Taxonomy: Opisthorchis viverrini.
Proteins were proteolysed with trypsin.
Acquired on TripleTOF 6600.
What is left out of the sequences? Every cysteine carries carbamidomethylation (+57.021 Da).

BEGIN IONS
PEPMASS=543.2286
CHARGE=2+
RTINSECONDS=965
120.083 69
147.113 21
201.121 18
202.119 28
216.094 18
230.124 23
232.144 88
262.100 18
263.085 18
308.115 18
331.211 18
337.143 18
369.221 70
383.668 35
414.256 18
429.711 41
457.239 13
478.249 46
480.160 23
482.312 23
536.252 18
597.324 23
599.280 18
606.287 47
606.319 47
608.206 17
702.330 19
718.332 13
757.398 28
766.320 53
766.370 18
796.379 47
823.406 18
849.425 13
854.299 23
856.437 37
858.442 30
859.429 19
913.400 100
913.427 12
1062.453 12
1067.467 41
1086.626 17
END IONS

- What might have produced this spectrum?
  1. GDFCQM[Oxidation]VGR - high, 98%

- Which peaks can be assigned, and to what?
  - 120.083: imm F
- 232.144: y2
- 331.211: y3
- 383.668: y6++
- 478.249: y4
- 480.160: b4
- 608.206: b5
- 766.320: y6
- 913.400: y7

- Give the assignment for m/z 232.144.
  mz=232.144; ion=y2; description=the last 2 residues (GR), charge 1+

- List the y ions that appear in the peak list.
  y2, y3, y4, y6 and y7.